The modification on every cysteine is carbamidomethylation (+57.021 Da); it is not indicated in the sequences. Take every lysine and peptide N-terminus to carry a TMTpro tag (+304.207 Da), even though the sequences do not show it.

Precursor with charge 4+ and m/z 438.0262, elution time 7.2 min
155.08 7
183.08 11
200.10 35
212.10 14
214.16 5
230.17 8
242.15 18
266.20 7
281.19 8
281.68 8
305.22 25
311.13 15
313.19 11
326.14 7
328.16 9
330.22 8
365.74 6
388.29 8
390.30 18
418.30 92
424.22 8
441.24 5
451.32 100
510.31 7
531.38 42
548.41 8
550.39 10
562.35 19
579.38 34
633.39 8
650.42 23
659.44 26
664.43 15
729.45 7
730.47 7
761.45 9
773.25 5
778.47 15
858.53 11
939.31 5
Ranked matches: {"LLQAQLQAQK": 0.99}
Chemical formula: C66[13C]14H139N17[15N]4O21
Precursor error: -2.8 ppm
Explained intensity: 77%
Precursor neutral mass: 1748.076 Da
Peak annotations: y1 451.32; y2 579.38; y3 650.42; y4 778.47; y6++ 510.31; b1 418.30; b2 531.38; b3 659.44; b4 730.47; b5 858.53; y2-NH3 562.35; y2-NH3++ 281.68; y3-NH3 633.39; y4-NH3 761.45; a1 390.30; int(QA) 200.10; int(LQ-CO) 214.16; int(LQ) 242.15; int(LQA) 313.19; int(QAQ) 328.16; int(LQAQ) 441.24; intact tag 305.22

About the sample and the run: Source organism: Homo sapiens. The sample: run type: fraction series; material: spinal cord tissue; extract: high-pH reversed-phase peptide fraction; fraction: 28. Enzyme: trypsin. Fragmentation was carried out by HCD, with Orbitrap Astral as the instrument.